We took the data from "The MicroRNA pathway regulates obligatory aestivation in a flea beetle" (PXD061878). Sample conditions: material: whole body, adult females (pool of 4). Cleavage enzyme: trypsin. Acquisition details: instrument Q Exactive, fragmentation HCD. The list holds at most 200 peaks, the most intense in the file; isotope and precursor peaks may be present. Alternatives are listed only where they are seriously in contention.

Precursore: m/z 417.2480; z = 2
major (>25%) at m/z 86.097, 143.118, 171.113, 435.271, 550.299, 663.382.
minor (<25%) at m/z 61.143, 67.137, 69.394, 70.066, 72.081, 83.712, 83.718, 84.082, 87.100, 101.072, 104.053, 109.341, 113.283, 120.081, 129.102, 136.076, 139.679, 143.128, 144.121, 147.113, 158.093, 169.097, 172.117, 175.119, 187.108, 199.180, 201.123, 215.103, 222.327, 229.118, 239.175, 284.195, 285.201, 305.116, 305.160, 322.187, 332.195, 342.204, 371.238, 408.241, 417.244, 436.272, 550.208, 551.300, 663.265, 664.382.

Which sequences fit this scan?
GLLDIFR 85% / GLLDLFR 10%
I/L variants: identical fragment masses.

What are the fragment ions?
  86.10 imm. L/I
  87.10 imm. L/I isotope
  120.08 imm. F
  143.12 a2
  144.12 a2 isotope
  158.09 y1-NH3
  171.11 b2
  172.12 b2 isotope
  175.12 y1
  201.12 int. LD-CO
  229.12 int. LD
  284.20 b3
  305.16 y2-NH3
  322.19 y2
  332.20 y5²⁺
  342.20 int. LLD
  408.24 precursor-H2O²⁺
  417.24 precursor²⁺
  435.27 y3
  436.27 y3 isotope
  550.30 y4
  551.30 y4 isotope
  663.38 y5
  664.38 y5 isotope

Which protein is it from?
Translation initiation factor eIF2B subunit gamma (PSYICH_LOCUS12926, A0A9P0D770), residues 123 to 129 (shared; other genes: 3).

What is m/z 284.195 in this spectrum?
That peak, m/z 284.195, is b3: the first 3 residues (GLL), charge 1+.